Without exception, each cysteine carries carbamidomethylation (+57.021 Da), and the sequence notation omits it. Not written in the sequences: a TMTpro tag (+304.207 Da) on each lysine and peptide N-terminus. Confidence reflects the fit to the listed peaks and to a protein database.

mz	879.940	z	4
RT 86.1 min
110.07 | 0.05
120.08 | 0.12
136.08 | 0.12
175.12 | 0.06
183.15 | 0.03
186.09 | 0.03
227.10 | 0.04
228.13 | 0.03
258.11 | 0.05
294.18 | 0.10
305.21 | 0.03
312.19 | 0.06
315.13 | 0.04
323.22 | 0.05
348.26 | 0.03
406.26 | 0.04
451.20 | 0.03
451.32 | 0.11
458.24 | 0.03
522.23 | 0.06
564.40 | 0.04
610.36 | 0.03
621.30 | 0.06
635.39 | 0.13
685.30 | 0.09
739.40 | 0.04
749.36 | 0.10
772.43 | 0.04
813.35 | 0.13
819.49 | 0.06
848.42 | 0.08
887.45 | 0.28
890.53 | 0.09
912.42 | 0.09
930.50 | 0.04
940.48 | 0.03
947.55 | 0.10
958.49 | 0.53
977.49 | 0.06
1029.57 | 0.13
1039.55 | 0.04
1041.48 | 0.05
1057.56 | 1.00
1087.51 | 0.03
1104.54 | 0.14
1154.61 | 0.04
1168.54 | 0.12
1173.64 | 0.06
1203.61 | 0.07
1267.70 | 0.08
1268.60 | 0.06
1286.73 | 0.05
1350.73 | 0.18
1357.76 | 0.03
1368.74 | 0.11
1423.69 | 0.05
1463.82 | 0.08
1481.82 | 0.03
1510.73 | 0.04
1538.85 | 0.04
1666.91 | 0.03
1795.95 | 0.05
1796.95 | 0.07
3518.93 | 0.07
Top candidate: THTQDAVPLTLGQEFSGYVQQVQYAM[Oxidation]ER
Confidence: secure, 99%
Other possibilities: n/a
Modified residues: oxidation on M26
Calculated monoisotopic mass: 3515.7316 Da
Bond coverage: 19 of 27
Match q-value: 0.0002
Protein's organism: Rattus norvegicus
Measured neutral mass: 3515.731 Da
Order not shown by the fragments: H2-Q4, F15-V19, M26-E27
Assigned peaks: y1 (175.12), y3 (451.20), y4 (522.23), y5 (685.30), y6 (813.35), y7 (912.42), y9 (1168.54), b1 (406.26), b4 (772.43), b5 (887.45), b6 (958.49), b7 (1057.56), b8 (1154.61), b9 (1267.70), b10 (1368.74), b11 (1481.82), b12 (1538.85), b13 (1666.91), b14 (1795.95), y4-CH4SO (458.24), y5-CH4SO (621.30), y6-CH4SO (749.36), y7-CH4SO (848.42), y9-CH4SO (1104.54), y10-CH4SO (1203.61), y12-CH4SO (1423.69), y13-CH4SO (1510.73), b6-H2O (940.48), b7-H2O (1039.55), b10-H2O (1350.73), b11-H2O (1463.82), a6 (930.50), a7 (1029.57), GQ internal (186.09), VQ internal (228.13), QE internal (258.11), PLT-H2O internal (294.18), PLT internal (312.19), QDA internal (315.13), PLTLGQ internal (610.36), H immonium (110.07), F immonium (120.08), Y immonium (136.08), intact tag (305.21), b14 iso1 (1796.95)

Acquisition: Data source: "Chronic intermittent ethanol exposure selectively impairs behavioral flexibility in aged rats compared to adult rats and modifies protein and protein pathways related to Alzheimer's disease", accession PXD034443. Species of origin: Rattus norvegicus. Recorded for this sample: material: hippocampus; time: aged (70 weeks old at start); tmt mix: ethanol gavage and water gavage rats; fraction: 24. Enzymatic digestion was performed using trypsin. For these measurements the instrument was Q Exactive HF.